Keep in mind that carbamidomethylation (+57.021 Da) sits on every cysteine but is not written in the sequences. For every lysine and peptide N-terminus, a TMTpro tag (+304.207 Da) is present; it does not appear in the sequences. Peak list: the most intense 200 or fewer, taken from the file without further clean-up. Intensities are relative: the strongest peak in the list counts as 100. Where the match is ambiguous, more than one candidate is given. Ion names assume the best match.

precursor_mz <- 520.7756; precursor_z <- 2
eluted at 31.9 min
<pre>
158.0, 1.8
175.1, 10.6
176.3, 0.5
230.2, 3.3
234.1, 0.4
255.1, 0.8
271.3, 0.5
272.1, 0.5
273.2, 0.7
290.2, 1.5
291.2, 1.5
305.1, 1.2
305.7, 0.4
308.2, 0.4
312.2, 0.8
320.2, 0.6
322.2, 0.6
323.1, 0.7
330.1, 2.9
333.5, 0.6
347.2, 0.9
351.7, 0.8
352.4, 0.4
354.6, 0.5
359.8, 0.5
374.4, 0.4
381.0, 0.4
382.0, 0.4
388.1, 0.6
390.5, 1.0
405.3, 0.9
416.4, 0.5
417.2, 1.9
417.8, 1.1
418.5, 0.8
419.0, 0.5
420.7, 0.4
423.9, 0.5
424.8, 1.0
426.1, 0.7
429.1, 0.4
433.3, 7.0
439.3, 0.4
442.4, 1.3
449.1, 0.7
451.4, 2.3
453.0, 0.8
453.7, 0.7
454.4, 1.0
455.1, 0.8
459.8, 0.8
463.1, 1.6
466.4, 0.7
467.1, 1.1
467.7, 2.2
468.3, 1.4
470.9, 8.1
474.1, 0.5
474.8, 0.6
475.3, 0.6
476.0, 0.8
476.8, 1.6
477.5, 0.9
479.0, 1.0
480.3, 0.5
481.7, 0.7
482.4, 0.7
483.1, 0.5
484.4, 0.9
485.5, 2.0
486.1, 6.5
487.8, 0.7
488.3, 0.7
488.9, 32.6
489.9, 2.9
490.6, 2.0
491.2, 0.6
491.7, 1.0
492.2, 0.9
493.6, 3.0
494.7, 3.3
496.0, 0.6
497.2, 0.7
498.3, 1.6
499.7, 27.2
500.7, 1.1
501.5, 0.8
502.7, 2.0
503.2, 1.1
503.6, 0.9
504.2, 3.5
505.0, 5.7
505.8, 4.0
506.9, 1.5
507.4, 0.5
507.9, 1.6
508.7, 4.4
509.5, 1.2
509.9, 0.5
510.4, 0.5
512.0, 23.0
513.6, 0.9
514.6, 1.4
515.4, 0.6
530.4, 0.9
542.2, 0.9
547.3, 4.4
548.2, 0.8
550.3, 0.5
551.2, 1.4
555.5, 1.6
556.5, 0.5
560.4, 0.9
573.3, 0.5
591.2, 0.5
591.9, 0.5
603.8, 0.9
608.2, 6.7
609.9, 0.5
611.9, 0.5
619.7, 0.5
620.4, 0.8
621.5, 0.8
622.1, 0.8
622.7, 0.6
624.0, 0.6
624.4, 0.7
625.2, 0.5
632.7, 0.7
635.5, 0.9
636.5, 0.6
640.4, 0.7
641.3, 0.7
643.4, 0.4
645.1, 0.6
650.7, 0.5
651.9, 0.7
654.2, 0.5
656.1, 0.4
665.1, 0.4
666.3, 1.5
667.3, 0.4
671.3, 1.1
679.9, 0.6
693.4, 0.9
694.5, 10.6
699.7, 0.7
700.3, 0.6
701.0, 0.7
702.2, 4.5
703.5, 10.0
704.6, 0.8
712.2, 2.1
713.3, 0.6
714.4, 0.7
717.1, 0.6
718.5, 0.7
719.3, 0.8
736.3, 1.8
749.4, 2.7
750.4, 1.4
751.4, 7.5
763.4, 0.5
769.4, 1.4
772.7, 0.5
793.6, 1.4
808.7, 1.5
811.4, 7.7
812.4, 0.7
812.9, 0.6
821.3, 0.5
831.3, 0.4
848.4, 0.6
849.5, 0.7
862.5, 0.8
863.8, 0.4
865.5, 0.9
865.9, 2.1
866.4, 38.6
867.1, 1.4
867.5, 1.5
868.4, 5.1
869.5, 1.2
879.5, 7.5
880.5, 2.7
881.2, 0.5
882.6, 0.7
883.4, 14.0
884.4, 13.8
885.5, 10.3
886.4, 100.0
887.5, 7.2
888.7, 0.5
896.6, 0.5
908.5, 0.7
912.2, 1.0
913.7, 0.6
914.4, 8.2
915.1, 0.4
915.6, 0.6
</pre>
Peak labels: y1 +R (175.1); y6 (608.2); b1 +Q (433.3); b3 +GG (547.3); b4 +F (694.5); b5 +G (751.4); b6 +D (866.4); y3-NH3 (330.1); prec-H2O²⁺ (512.0); b3 isotope (548.2)
Plausible peptides: {"QGGFGDR": "firm, 98%"}
Modifications: only the fixed ones
Molecular formula: C38[13C]7H70N12[15N]2O14
Bonds covered: 5 of 6
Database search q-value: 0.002
Organism: Mus musculus
Neutral mass: 1039.537 Da

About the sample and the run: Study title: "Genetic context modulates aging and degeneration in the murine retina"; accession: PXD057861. The specimen is from Mus musculus. The sample: material: retina; mixed conditions: nine mouse strains at 4, 12 and 18 months, both sexes, plus pooled carrier channel. Digestion of the proteins employed trypsin. Spectra were acquired by CID fragmentation; the instrument was Orbitrap Eclipse. Fragment m/z values are accurate only to about 0.5.